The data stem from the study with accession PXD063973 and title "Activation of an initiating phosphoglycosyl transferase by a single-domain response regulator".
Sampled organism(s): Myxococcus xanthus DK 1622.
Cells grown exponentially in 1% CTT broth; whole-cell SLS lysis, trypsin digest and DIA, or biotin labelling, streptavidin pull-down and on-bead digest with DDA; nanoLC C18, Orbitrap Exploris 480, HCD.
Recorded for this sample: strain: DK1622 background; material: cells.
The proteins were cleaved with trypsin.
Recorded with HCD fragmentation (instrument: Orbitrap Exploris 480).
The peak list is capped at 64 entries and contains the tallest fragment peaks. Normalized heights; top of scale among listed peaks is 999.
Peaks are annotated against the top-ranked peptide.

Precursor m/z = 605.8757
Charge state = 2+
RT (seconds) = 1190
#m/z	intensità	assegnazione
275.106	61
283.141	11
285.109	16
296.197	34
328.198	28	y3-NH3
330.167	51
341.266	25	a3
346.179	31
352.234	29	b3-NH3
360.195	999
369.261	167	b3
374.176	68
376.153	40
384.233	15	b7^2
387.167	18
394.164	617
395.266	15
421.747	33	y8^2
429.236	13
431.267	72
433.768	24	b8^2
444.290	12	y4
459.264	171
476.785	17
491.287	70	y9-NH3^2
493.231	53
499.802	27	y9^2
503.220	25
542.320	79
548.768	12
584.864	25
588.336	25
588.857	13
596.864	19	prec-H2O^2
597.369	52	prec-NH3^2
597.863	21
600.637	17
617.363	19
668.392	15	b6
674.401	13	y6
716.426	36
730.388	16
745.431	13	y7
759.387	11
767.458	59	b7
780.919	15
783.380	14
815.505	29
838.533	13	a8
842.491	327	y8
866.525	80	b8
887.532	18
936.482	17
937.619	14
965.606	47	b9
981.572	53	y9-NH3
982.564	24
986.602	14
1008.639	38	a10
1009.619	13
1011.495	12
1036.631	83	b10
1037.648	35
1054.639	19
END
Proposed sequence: LVRPAMVVVAR (99%)
Molecular formula: C54H99N17O12S; Calculated monoisotopic mass: 1209.7380 Da; Error: -0.9 ppm; Intensity explained: 31%; Cleavages seen: 9 of 10; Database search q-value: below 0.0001; Measured neutral mass: 1209.737 Da; Order not shown by the fragments: L1-V2